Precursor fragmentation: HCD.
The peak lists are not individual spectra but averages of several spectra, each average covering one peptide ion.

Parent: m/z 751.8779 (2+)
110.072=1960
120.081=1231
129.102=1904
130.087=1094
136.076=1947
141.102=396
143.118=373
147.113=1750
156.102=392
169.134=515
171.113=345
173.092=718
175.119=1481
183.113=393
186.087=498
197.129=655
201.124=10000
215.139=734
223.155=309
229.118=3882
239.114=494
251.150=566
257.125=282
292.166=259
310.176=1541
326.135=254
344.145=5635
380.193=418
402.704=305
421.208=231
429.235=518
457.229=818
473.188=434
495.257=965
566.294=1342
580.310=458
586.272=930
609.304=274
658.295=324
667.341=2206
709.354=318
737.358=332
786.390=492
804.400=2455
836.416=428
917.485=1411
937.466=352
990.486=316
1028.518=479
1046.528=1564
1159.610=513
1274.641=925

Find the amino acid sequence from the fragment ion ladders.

With m/z 751.8779 and charge 2+, the precursor has a neutral mass of 1501.741 Da.

From the C-terminus, the y series, with water plus one proton (19.018) as its origin:
y1 147.113: +128.095 = K
y2 310.176: +163.063 = Y
y4 495.257: +185.081 = a gap that may be A + N, or G + Q (this step gives no order)
y5 566.294: +71.037 = A
y6 667.341: +101.047 = T
y7 804.400: +137.059 = H
y8 917.485: +113.085 = L/I
y9 1046.528: +129.043 = E
y10 1159.610: +113.082 = L/I
y11 1274.641: +115.031 = D
Last y ion to MH+: 228.11 = a gap that may be D + L/I, or E + V, or M + P (this step gives no order)

From the N-terminus, the b series, with one proton (1.007) as its origin:
b2 229.118: +228.111 = a gap that may be D + L/I, or E + V, or M + P (this step gives no order)
b3 344.145: +115.027 = D
b4 457.229: +113.084 = L/I
b5 586.272: +129.043 = E
b7 836.416: +250.144 = a gap that may be H + L/I (this step gives no order)
b8 937.466: +101.050 = T

Combined: <gap 228.111>DLELHTA<gap 185.081>YK. These steps give only the mass of each gap. I and L are not distinguished.

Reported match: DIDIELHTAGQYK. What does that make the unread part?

Gap 228.111 -> DI (228.111)
Gap 185.081 -> GQ (185.080)
The whole peptide comes to 1501.741 Da, against 1501.741 measured.

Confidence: 99%
Explained peaks:
H immonium	110.072
y1-18	129.102
y1-17	130.087
Y immonium	136.076
y1	147.113
int(TA)	173.092
int(GQ)	186.087
a2	201.124
int(LH-28)	223.155
b2	229.118
int(HT)	239.114
int(LH)	251.150
int(AGQ)	257.125
y2-18	292.166
y2	310.176
b3-18	326.135
b3	344.145
int(ELH)	380.193
y7^2	402.704
y3-17	421.208
a4	429.235
b4	457.229
y4	495.257
y5	566.294
y10^2	580.310
b5	586.272
y6	667.341
y7-18	786.390
y7	804.400
b7	836.416
y8	917.485
b8	937.466
b9-18	990.486
y9-18	1028.518
y9	1046.528
y10	1159.610
y11	1274.641